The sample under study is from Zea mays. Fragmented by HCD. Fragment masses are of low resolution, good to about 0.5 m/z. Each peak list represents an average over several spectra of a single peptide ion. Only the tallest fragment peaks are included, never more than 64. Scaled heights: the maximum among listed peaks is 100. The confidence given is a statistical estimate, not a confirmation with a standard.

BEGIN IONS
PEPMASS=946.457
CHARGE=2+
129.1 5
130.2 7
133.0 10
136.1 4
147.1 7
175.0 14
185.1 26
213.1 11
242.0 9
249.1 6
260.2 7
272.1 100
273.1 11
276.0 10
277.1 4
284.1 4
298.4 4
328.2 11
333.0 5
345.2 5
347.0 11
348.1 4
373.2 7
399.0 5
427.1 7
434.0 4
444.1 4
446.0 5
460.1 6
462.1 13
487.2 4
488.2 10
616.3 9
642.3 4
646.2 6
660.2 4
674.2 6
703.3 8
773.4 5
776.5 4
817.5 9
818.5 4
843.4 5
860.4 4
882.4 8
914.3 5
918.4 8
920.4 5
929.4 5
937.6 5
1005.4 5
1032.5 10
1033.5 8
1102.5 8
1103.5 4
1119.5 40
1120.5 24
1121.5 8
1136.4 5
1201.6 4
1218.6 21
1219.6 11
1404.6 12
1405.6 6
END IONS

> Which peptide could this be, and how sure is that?
IVDC[Carbamidomethyl]GEVSNTNSQDLLK (confident)

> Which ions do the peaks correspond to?
y1 147.1, y2 260.2, y3 373.2, y5 616.3, y6 703.3, y7 817.5, y8 918.4, y9 1032.5, y10 1119.5, y11 1218.6, b2 213.1, b3 328.2, b6 674.2, b7 773.4, b8 860.4, y1-H2O 129.1, y10-NH3 1102.5, y11-NH3 1201.6, a2 185.1, a4 460.1, a6 646.2, b4 or y4 488.2, b13 or y13 1404.6, y7 isotope 818.5, y9 isotope 1033.5, y10-NH3 isotope 1103.5, y10 isotope 1120.5, y11 isotope 1219.6

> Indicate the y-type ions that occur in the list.
y1, y2, y3, y5, y6, y7, y8, y9, y10 and y11.

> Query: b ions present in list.
b2, b3, b6, b7 and b8.